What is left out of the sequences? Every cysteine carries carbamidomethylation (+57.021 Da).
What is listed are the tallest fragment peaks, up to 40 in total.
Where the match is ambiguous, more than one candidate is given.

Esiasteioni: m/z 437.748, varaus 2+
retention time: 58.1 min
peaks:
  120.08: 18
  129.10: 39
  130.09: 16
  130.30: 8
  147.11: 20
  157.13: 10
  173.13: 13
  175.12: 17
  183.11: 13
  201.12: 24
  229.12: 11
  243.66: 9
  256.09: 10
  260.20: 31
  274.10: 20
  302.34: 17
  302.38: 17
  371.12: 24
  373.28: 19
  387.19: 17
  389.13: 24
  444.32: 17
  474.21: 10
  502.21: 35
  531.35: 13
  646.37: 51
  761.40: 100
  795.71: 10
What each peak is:
147.11: y1
260.20: y2
373.28: y3
444.32: y4
531.35: y5
646.37: y6
761.40: y7
229.12: b2
502.21: b5
129.10: y1-H2O
130.09: y1-NH3
201.12: a2
256.09: DSA-H2O internal
274.10: DSA internal
387.19: DSAL internal
389.13: DDSA internal
Best hit: IDDSALLK
Match probability: 99%
Modifications: none
Theoretical neutral mass: 873.4807 Da
Explained intensity: 73%
Backbone bonds with an ion: 7 of 7
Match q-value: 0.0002
Source protein: Phosphatidylinositol 4-kinase STT4 (STT4, P37297)
Protein positions: 599-606
Measured neutral mass: 873.481 Da
Residues the ladder does not order: none

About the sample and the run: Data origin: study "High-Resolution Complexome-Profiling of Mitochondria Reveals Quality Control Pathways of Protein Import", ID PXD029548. The sample under study is from Saccharomyces cerevisiae. The sample: material: isolated mitochondria; extract: digitonin-solubilised protein complexes, blue native gel slice; fraction: gel slice 113. The digesting enzyme was trypsin. Data acquired on Orbitrap Exploris 480.